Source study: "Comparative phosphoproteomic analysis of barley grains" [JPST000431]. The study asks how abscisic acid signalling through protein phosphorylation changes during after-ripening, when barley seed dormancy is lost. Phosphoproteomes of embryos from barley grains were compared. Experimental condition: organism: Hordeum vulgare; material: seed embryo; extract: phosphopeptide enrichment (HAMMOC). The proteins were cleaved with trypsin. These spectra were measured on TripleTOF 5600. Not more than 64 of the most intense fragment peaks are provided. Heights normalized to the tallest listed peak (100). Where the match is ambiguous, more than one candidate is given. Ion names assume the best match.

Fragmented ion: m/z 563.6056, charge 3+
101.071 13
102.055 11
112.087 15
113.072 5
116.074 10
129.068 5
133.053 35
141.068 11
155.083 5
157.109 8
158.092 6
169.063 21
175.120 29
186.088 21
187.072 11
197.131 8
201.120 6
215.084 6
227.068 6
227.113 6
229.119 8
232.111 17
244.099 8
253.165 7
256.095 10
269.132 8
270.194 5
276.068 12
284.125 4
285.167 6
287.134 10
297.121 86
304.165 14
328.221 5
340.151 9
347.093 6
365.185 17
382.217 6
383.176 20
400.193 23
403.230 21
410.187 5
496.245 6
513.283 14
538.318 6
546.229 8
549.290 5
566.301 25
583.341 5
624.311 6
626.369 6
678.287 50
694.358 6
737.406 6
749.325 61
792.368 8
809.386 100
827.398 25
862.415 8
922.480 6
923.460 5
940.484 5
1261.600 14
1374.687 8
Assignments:
ion	m/z
imm Q	101.071
a1	102.055
imm R-17	112.087
y1-18	157.109
y1-17	158.092
b2-18	169.063
y1	175.120
int(GQ)	186.088
b2	187.072
int(DL)	229.119
int(LR)	270.194
int(DC(+57.02))	276.068
int(RQ)	285.167
a3	287.134
b3-18	297.121
y2	304.165
int(RQD)	400.193
y3	403.230
int(LRQD)	513.283
y4-17	546.229
b5-18	566.301
y5	678.287
b6-18	694.358
y6	749.325
b7-18	809.386
b7	827.398
y7	862.415
b8-18	922.480
b8-17	923.460
b8	940.484
y10	1261.600
y11	1374.687
Sequence: EGQLRQDLADC(+57.02)VER
Estimated probability: 99%
Modifications: carbamidomethylation on C11; Calculated mass: 1687.7948 Da; Bond coverage: 9 of 13; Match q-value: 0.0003; Measured neutral mass: 1687.795 Da